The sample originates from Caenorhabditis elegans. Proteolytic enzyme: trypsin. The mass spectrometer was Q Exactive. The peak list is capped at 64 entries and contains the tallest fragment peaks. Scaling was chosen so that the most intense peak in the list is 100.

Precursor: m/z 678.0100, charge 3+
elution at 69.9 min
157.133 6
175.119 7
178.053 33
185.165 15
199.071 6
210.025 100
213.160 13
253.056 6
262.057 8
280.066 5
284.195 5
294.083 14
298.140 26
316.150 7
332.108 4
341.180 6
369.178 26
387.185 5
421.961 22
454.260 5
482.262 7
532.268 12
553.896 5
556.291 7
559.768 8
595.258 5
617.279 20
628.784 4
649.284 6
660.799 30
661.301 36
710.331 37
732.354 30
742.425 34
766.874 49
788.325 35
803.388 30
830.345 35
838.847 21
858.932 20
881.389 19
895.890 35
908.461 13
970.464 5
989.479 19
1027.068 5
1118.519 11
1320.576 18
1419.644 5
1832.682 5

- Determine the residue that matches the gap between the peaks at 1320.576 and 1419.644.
  Difference 99.068, in line with valine (V) (residue mass 99.068).

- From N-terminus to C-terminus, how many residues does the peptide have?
  Its length is 18 residues.

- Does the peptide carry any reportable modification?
  Yes. Modification entry: carbamidomethylation on C12.

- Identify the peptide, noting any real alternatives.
  ESVAIIVSDESC[+57.0215]PNEKVR 0.90

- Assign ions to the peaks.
  175.12 is y1, 199.07 is b2-H2O, 284.20 is internal VAI, 298.14 is b3-H2O, 316.15 is b3, 332.11 is internal SDE, 369.18 is b4-H2O, 387.19 is b4, 482.26 is b5-H2O, 559.77 is y9++, 617.28 is y10++, 660.80 is y11++, 661.30 is y11++ isotope, 710.33 is y12++, 742.43 is y6, 766.87 is y13++, 858.93 is y15++, 908.46 is y16++, 989.48 is y8, 1118.52 is y9, 1320.58 is y11, 1419.64 is y12

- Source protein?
  Transitional endoplasmic reticulum ATPase homolog 1 (cdc-48.1, P54811), residues 72 to 89.